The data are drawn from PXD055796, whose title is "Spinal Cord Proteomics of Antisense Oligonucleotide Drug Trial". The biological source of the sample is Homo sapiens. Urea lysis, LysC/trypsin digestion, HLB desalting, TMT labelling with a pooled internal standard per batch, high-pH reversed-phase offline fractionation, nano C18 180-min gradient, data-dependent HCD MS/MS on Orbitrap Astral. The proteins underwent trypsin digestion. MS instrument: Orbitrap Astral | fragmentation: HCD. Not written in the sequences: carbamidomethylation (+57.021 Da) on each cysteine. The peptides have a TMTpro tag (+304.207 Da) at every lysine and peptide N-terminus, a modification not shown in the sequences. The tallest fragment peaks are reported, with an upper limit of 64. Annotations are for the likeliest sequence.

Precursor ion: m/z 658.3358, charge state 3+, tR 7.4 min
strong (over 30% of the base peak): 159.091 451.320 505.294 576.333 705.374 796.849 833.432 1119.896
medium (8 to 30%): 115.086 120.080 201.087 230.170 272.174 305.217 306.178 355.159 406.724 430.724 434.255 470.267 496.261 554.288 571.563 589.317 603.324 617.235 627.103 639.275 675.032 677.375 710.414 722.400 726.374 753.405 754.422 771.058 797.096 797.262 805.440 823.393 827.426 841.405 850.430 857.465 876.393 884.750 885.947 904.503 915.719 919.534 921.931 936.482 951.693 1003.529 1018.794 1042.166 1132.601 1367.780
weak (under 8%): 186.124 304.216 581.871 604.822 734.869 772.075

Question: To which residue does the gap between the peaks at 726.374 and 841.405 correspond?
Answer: Gap of 115.031 observed, consistent with residue mass 115.027 for aspartate (D).

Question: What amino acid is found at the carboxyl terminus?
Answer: Lysine, i.e. K.

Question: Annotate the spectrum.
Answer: [(451.320, "y1 +K"), (306.178, "y2(2+) +C"), (726.374, "y3 +D"), (841.405, "y4 +D"), (734.869, "y9(2+)"), (434.255, "b1 +E"), (505.294, "b2 +A"), (576.333, "b3 +A"), (705.374, "b4 +E"), (833.432, "b5 +Q"), (1132.601, "b7 +WL"), (823.393, "y4-H2O"), (936.482, "y5-H2O"), (677.375, "a4"), (805.440, "a5"), (201.087, "int(AE)"), (159.091, "immonium W"), (305.217, "cleaved tag")]

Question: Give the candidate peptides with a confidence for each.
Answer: EAAEQWLDDCK
Estimated confidence: 99%